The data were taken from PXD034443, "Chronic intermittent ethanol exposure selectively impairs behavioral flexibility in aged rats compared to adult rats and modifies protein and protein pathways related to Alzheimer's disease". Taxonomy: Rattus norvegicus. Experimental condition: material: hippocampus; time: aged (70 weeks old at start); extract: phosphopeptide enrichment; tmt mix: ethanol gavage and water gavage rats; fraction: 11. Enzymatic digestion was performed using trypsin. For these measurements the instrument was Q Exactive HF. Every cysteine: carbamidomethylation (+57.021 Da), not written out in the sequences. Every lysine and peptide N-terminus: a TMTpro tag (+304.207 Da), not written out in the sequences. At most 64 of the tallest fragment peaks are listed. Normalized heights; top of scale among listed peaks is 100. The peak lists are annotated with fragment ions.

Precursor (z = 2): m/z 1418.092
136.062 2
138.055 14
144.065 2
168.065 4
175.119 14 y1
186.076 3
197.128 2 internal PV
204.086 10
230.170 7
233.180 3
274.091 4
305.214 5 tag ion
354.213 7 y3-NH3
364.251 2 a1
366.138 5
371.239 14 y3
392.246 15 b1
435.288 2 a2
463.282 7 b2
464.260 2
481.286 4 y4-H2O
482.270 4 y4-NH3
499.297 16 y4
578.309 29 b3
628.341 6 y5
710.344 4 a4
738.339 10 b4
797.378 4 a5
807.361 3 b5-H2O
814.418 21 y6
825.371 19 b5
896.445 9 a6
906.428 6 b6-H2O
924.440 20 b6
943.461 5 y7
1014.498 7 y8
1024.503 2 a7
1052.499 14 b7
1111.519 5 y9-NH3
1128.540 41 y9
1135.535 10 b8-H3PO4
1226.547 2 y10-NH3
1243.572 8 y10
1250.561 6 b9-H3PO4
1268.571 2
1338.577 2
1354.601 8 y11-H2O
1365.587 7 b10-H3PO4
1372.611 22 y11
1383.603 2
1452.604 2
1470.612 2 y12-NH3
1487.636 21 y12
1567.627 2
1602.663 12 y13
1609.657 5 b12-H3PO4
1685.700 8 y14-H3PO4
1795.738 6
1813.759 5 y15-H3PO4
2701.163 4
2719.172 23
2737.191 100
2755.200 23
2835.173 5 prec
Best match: SADCSVQT[Phospho]DDEDNAEWEQPVR
Confidence: 99%
PTMs: phosphorylation on T8; Calculated monoisotopic mass: 2834.1663 Da; Intensity explained: 65%; Bonds covered: 19 of 20; Source protein: Protein bassoon (Bsn, O88778); Organism: Rattus norvegicus; Order not fixed by the main ion series: P19-V20